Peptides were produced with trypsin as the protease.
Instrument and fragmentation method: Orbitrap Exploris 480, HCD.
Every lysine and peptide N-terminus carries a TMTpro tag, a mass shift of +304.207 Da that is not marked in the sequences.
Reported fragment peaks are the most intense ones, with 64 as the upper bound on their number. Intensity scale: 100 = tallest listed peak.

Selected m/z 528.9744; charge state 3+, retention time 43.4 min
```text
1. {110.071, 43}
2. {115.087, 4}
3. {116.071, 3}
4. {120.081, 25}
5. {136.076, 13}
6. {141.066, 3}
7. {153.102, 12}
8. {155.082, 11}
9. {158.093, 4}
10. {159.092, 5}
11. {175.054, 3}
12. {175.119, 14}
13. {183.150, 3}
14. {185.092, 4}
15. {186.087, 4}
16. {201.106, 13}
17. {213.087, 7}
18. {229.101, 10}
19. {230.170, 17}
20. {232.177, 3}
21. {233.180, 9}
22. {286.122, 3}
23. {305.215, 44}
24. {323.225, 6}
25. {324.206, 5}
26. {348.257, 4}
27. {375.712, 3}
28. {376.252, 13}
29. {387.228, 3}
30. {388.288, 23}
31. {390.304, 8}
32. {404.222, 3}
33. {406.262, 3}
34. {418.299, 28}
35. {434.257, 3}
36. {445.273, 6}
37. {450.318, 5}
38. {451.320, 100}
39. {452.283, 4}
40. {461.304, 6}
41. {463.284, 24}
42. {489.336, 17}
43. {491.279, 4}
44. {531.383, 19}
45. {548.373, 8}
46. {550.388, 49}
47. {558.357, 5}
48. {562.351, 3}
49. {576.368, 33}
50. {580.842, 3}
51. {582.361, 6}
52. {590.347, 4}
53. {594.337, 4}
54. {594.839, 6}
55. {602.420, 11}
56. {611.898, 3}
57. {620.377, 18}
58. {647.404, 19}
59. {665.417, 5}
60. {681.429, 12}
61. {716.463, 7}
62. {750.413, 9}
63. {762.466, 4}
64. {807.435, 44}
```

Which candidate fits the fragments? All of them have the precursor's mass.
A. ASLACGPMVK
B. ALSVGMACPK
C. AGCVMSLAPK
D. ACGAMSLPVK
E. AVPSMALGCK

ASLACGPMVK, option A. Matched b and y ions by option: 9 for A, 5 for B, 3 for C, 3 for D and 2 for E.

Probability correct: 0.99
Explained peaks: [(155.08, "int GP"), (175.05, "int AC"), (201.11, "int PM-CO"), (229.10, "int PM"), (286.12, "int GPM"), (305.22, "intact tag"), (348.26, "a1"), (376.25, "b1"), (445.27, "b2-H2O"), (451.32, "y1"), (463.28, "b2"), (548.37, "a3"), (550.39, "y2"), (558.36, "b3-H2O"), (576.37, "b3"), (647.40, "b4"), (681.43, "y3"), (750.41, "b5"), (807.44, "b6")]